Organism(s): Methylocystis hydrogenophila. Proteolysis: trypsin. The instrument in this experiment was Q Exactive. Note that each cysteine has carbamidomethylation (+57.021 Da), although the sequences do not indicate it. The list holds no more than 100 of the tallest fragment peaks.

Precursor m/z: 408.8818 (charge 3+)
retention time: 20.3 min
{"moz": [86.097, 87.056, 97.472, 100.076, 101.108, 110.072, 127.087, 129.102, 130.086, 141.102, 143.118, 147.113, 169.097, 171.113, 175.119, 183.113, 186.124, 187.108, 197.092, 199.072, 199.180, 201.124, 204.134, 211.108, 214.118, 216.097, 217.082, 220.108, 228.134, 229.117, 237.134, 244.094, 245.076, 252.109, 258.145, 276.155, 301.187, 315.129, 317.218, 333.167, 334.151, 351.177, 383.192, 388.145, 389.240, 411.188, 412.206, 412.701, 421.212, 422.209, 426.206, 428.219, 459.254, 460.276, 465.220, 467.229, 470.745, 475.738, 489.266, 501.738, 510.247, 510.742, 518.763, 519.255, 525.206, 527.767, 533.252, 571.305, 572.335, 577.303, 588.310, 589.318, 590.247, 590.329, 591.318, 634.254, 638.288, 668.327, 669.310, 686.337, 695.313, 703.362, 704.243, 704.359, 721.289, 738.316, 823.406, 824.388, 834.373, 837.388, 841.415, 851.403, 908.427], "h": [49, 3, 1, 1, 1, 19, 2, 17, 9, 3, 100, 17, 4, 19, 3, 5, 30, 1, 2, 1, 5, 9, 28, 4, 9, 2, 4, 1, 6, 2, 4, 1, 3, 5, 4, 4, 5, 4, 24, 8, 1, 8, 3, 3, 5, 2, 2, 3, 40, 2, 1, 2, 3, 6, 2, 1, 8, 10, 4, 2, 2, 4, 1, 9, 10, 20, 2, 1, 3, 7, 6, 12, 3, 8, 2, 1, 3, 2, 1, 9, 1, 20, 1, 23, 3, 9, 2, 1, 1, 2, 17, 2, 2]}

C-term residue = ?
It is lysine (K).

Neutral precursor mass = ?
Neutral mass = 3 × (m/z − 1.00728) = 1223.624 Da.

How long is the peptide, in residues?
A total of 12 residues.

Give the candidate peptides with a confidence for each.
{"AVNVHNTGDIGK": "almost certain, 99%"}

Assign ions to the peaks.
ion	m/z
a2	143.12
imm. L/I	86.10
y8^2	421.21
y2-H2O	186.12
y2	204.13
y3	317.22
y7	704.36
y10^2	527.77
imm. H	110.07
b2	171.11
y1-H2O	129.10
y1	147.11
y8	841.42
int VN	214.12
y10-NH3^2	519.26
int DI-CO	201.12
y1-NH3	130.09
y9^2	470.75
int NVH	351.18
y11^2	577.30
int HN	252.11
y5	489.27
int VH	237.13
y8-NH3^2	412.70
int NTGD	388.15
imm. N	87.06
y8-H2O^2	412.21
y8-H2O	823.41
int NVHN	465.22
int NT	216.10
b9	908.43
int DI	229.12
y2-NH3	187.11
y8-NH3	824.39
imm. K	101.11
y10-H2O^2	518.76

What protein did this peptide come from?
Uncharacterized protein (EHO51_03325, A0A3G8M2E4, Methylocystis rosea), residues 2 to 13.